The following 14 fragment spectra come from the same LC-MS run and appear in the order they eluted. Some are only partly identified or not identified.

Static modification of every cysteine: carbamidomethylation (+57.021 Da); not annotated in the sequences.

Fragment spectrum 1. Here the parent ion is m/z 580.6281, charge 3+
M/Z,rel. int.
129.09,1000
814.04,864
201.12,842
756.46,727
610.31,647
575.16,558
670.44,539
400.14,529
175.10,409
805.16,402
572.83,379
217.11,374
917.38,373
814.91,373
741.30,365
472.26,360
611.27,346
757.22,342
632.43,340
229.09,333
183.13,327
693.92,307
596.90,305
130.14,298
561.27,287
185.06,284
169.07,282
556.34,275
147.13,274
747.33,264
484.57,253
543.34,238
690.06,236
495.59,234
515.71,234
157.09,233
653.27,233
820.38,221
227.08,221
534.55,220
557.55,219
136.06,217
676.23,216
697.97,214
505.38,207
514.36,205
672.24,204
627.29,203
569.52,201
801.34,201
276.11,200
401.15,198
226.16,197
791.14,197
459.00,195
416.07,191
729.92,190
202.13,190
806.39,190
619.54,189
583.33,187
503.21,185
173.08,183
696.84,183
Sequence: EALSSELEASKFSDVK - possible
Peak assignments: [(129.09, "y(1)-H2O"), (147.13, "y(1)"), (173.08, "a(2)"), (201.12, "b(2)"), (627.29, "y(11)²⁺"), (670.44, "y(12)²⁺")]

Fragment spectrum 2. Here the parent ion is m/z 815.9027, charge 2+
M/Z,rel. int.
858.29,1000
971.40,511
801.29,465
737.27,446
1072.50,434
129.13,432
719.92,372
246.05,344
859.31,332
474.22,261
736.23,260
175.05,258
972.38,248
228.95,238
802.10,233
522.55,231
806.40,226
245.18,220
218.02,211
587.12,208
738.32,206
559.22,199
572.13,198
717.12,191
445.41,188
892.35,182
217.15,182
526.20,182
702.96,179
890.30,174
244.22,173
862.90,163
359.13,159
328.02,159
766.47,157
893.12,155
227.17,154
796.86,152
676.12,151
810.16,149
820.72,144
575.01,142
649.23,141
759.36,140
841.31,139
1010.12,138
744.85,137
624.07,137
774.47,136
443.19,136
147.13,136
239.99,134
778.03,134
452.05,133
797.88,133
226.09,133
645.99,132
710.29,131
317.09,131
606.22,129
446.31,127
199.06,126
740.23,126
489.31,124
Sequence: NMANQTLGPNTTNVR - probable
Calculated mass: 1629.7893 Da; Bond coverage: 8 of 14; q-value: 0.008
Peak assignments: [(175.05, "y(1)"), (218.02, "a(2)"), (228.95, "b(2)-NH3"), (246.05, "b(2)"), (317.09, "b(3)"), (489.31, "y(4)"), (559.22, "b(5)"), (801.29, "y(7)"), (802.10, "y(7) M+1"), (841.31, "y(8)-NH3"), (858.29, "y(8)"), (859.31, "y(8) M+1"), (971.40, "y(9)"), (972.38, "y(9) M+1"), (1072.50, "y(10)")]

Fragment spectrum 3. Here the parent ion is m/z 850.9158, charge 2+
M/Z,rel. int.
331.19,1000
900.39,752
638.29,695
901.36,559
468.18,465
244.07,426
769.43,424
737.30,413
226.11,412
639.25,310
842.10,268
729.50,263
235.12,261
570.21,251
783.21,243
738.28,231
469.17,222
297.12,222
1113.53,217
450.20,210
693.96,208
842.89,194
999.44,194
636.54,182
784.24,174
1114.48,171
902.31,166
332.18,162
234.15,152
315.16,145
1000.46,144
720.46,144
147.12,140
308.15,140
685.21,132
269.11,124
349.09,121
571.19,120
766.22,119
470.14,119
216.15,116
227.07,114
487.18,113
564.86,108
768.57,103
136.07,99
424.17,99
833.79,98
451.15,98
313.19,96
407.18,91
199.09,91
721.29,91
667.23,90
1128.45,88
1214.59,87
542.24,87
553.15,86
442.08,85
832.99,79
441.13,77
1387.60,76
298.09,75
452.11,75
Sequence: unidentified

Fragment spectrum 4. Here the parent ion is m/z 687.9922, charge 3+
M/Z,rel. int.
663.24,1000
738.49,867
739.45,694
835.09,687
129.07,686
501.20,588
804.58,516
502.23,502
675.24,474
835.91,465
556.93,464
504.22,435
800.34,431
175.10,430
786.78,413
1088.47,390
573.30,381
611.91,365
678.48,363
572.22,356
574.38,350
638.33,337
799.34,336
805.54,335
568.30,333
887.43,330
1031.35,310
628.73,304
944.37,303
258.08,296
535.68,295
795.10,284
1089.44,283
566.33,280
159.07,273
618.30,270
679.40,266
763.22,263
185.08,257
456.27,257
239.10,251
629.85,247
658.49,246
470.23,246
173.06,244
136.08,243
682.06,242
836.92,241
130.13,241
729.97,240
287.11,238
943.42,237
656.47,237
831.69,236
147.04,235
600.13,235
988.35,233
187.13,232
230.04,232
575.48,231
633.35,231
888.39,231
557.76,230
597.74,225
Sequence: SSPPSQESVTSEHFAMAAAK - possible
Peak assignments: [(129.07, "y(1)-H2O"), (147.04, "y(1) or a(2)"), (175.10, "b(2)"), (456.27, "b(5)"), (501.20, "b(10)²⁺"), (566.33, "b(6)-H2O"), (597.74, "y(17)³⁺"), (675.24, "y(13)²⁺"), (682.06, "prec-H2O³⁺"), (786.78, "b(15)²⁺"), (795.10, "y(15)-H2O²⁺"), (800.34, "b(8)"), (887.43, "b(17)²⁺"), (944.37, "y(18)²⁺"), (988.35, "y(19)²⁺")]

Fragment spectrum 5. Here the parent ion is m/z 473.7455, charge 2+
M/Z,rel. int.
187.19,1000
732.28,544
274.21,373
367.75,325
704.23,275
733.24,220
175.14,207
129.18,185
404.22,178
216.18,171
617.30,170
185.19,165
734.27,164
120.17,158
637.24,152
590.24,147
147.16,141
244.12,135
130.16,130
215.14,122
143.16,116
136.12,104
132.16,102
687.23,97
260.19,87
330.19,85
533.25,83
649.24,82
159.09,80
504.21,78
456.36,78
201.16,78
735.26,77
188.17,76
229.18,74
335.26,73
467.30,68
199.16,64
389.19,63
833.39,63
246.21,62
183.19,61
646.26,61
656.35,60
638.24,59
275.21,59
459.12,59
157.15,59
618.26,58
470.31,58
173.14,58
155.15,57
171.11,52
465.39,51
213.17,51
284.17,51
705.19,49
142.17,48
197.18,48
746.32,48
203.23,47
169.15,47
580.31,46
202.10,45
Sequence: TIDLDDVR - probable
Calculated mass: 945.4767 Da; Bond coverage: 6 of 7; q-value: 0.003
Peak assignments: [(157.15, "y(1)-H2O"), (175.14, "y(1)"), (187.19, "a(2)"), (197.18, "b(2)-H2O"), (215.14, "b(2)"), (274.21, "y(2)"), (330.19, "b(3)"), (389.19, "y(3)"), (504.21, "y(4)"), (617.30, "y(5)"), (618.26, "y(5) M+1"), (732.28, "y(6)"), (733.24, "y(6) M+1")]

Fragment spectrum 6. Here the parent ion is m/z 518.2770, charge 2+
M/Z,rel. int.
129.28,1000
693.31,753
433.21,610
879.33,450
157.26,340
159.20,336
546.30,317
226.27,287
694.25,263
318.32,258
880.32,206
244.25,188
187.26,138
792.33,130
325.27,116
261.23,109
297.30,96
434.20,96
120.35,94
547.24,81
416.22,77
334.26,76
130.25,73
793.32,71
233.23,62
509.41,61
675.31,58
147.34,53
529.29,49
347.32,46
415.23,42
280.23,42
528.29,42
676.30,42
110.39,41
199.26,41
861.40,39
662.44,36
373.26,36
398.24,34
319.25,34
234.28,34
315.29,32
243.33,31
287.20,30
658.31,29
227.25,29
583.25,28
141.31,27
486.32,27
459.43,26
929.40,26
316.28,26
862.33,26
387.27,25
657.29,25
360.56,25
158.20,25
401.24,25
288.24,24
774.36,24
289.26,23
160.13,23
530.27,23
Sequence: no reliable match

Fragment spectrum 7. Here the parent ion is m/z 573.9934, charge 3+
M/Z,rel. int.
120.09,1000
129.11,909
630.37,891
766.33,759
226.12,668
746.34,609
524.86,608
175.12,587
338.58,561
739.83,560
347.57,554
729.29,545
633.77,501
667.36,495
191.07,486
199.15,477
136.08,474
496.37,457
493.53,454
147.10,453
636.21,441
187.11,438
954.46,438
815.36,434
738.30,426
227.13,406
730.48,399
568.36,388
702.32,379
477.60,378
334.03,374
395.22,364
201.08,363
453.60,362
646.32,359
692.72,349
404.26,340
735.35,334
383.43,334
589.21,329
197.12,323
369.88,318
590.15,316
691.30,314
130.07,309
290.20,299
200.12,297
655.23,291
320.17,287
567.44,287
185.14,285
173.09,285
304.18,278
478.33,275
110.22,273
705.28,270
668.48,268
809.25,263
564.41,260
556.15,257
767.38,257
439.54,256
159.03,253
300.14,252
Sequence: HREPFVPQVGLVSVR - likely
Peak assignments: [(120.09, "imm F"), (175.12, "y(1)"), (395.22, "a(3)"), (496.37, "b(8)²⁺"), (630.37, "y(6)"), (667.36, "b(5)"), (668.48, "b(5) M+1"), (766.33, "b(6)"), (767.38, "b(6) M+1"), (954.46, "y(9)")]

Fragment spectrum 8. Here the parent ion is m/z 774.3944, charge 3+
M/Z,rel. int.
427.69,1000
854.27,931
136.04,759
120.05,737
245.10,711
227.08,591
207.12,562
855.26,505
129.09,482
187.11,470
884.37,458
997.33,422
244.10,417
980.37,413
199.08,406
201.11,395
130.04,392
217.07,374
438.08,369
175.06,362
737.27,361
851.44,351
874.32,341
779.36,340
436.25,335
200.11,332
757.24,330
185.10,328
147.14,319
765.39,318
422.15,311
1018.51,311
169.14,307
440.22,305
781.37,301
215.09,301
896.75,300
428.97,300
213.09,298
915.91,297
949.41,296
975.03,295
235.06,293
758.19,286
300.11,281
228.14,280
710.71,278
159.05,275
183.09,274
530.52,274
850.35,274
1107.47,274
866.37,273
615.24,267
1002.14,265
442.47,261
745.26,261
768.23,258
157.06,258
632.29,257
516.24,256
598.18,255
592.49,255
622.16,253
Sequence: DEVEAPKPAANTTLFDFLTNK - probable
Calculated mass: 2320.1587 Da; Bond coverage: 8 of 20; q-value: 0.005
Peak assignments: [(120.05, "imm F"), (129.09, "y(1)-H2O"), (147.14, "y(1)"), (217.07, "a(2)"), (245.10, "b(2)"), (516.24, "a(5)"), (622.16, "y(5)"), (737.27, "y(6)"), (850.35, "b(16)²⁺"), (866.37, "b(8)"), (884.37, "y(7)"), (980.37, "b(18)²⁺"), (997.33, "y(8)")]

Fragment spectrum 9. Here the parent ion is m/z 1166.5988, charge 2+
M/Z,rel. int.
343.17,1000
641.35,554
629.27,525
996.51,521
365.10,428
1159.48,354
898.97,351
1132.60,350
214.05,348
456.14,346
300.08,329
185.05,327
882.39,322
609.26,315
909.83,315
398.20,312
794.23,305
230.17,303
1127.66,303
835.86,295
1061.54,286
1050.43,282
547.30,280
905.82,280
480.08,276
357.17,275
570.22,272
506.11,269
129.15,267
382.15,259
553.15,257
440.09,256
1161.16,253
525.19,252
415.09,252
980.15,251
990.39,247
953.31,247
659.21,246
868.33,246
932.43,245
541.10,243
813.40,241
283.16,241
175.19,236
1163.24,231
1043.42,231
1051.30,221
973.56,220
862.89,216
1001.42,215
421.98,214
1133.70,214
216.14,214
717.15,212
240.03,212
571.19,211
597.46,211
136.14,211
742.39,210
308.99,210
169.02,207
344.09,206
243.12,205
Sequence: LDQTLTDLDASYNQLANLPAR - probable
Calculated mass: 2331.1707 Da; Bond coverage: 10 of 20; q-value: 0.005
Peak assignments: [(136.14, "imm Y"), (175.19, "y(1)"), (343.17, "y(3)"), (357.17, "b(3)"), (440.09, "b(4)-H2O"), (456.14, "y(4)"), (553.15, "b(5)-H2O or y(5)-NH3"), (570.22, "y(5)"), (641.35, "y(6)"), (659.21, "y(12)²⁺"), (882.39, "y(8)"), (996.51, "y(9)"), (1159.48, "y(10)")]

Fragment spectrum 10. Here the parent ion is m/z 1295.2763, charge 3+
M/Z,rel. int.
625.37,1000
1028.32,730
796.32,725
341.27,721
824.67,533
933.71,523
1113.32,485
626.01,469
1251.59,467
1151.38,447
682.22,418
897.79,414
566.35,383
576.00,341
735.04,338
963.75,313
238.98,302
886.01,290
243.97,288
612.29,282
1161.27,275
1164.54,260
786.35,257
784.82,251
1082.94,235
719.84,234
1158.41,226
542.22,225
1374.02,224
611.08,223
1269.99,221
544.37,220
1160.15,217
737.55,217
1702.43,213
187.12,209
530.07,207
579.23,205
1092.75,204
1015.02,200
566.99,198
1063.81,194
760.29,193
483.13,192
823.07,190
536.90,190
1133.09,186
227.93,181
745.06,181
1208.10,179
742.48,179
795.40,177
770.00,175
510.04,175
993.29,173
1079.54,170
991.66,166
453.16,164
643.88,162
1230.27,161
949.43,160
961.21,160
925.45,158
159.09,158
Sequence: not identified

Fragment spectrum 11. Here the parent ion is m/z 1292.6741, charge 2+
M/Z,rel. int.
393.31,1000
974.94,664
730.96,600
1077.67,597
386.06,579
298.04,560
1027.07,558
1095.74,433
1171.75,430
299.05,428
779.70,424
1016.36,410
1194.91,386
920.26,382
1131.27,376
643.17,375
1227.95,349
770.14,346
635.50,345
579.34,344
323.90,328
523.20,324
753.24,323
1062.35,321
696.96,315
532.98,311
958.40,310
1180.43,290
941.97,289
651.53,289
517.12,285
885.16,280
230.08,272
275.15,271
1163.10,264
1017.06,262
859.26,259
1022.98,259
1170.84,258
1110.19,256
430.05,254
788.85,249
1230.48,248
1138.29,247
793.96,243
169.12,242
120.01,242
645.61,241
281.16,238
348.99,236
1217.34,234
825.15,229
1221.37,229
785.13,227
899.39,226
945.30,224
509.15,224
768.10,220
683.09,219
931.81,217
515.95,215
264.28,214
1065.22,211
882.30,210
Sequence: unassigned

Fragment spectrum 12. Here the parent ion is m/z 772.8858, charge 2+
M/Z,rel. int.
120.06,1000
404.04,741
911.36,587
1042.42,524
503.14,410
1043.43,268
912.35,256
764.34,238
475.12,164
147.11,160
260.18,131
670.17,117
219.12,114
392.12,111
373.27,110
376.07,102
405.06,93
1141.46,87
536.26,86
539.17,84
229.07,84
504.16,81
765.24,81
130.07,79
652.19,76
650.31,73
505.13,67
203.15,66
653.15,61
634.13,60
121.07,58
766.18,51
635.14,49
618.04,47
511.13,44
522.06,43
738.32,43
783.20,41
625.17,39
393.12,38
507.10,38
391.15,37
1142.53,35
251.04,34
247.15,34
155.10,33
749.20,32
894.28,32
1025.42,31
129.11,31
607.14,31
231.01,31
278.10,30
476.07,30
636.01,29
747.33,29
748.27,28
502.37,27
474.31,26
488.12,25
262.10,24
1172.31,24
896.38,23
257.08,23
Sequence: not identified

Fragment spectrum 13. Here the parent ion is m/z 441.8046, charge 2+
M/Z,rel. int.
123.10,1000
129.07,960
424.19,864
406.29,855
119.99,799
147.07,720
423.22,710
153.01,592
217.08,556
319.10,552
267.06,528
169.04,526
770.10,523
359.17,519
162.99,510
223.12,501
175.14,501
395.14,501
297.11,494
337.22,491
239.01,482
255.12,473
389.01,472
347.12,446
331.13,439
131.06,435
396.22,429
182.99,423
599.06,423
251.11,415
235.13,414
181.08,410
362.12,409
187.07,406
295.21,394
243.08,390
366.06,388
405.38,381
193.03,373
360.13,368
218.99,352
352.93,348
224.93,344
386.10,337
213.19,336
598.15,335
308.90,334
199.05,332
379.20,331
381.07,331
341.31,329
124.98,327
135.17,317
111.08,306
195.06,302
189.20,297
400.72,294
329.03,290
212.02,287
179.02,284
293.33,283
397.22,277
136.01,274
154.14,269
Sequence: IIPLVISK - unlikely
Peak assignments: [(147.07, "y(1)"), (199.05, "a(2)"), (329.03, "y(6)²⁺ or y(3)-H2O"), (347.12, "y(3)")]

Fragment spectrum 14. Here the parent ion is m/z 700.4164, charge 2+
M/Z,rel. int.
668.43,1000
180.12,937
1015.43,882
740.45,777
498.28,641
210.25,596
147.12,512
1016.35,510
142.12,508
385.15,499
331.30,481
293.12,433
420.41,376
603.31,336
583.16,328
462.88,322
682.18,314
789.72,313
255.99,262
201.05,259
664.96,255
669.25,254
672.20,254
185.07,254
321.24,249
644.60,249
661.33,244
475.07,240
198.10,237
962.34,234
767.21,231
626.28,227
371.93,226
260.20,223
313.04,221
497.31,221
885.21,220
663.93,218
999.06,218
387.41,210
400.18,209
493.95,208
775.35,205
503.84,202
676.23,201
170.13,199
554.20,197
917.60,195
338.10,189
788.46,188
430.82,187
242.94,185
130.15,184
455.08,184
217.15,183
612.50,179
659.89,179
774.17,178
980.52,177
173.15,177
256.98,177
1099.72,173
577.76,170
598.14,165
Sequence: not identified

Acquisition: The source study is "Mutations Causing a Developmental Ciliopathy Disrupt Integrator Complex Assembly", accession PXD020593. The study covers Drosophila melanogaster and Homo sapiens. The study identifies INTS13 germline variants in families with an oral-facial-digital ciliopathy and tests how they affect Integrator complex assembly. These runs are affinity pull-downs from nuclear extracts of S2 cells expressing tagged wild-type INTS13, the two patient-derived INTS13 variants, or INTS15, compared with control pull-downs, to identify co-purifying Integrator subunits. Enzyme: trypsin. Data acquired on Orbitrap Fusion. Low-resolution MS/MS; allow 0.5 m/z on fragment masses.